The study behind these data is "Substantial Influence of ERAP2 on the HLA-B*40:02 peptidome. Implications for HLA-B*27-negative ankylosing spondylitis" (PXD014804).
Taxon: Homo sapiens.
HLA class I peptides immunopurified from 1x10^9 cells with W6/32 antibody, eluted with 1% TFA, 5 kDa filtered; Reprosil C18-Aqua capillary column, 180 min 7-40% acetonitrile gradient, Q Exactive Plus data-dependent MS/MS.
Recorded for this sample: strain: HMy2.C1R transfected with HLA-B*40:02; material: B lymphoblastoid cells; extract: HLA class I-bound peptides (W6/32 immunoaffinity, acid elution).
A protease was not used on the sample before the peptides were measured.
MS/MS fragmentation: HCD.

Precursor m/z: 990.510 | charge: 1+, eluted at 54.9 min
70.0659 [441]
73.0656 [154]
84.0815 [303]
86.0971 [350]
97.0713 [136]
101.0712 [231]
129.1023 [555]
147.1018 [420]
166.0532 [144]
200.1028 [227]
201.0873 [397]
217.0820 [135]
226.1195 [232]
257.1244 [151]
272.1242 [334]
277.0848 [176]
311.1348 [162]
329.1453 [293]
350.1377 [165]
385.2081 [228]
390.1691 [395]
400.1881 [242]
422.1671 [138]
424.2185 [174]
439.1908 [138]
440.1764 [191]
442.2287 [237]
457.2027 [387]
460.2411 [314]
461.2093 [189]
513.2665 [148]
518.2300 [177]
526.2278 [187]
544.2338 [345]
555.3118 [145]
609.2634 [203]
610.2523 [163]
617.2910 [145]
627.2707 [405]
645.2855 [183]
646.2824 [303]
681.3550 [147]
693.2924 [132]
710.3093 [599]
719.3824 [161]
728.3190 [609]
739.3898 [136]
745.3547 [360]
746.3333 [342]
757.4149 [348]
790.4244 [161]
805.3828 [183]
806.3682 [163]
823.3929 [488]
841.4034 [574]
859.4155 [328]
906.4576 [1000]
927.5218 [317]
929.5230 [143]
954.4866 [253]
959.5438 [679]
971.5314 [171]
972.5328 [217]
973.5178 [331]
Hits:
- AEAQGSTTLL [0.99]
Modifications: none; Elemental formula: C41H71N11O17; Theoretical neutral mass: 989.5029 Da; Matched intensity: 35%; Source protein: Nuclear pore membrane glycoprotein 210 (NUP210, Q8TEM1); Species: Homo sapiens; Observed mass: 989.503 Da
Ions assigned: b8-H2O (728.3190), b9-H2O (841.4034), b7-H2O (627.2707), b2 (201.0873), b5 (457.2027), imm L/I (86.0971), b6 (544.2338), b8 (746.3333), b3 (272.1242), b9 (859.4155), internal EAQ (329.1453), b4 (400.1881), imm Q (101.0712), b5-NH3 (440.1764), b6-H2O (526.2278), b7 (645.2855), internal EAQ-H2O (311.1348), y7 (719.3824), y8 (790.4244), internal AQG (257.1244), a7 (617.2910), b5-H2O (439.1908)